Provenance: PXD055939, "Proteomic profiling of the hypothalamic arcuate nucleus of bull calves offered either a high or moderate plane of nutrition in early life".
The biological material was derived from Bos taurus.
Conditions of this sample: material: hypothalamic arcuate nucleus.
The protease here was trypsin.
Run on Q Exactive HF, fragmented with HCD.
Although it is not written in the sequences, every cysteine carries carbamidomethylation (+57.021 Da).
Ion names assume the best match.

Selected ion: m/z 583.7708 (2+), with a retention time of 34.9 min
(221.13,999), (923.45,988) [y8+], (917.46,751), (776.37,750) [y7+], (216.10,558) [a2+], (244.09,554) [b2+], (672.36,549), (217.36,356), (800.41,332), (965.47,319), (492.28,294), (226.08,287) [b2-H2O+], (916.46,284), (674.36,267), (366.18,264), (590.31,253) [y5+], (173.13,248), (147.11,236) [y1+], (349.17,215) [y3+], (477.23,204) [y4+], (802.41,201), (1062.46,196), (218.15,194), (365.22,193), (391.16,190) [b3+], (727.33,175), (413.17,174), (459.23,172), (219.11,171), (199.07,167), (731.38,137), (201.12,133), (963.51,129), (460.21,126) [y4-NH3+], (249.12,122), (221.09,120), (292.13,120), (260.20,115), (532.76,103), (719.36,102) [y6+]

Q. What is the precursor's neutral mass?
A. It is 1165.527 Da, since (m/z − 1.00728) × 2 gives that value.

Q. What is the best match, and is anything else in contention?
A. NEFGEIQSDK [99%]

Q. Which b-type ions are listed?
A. b2 and b3.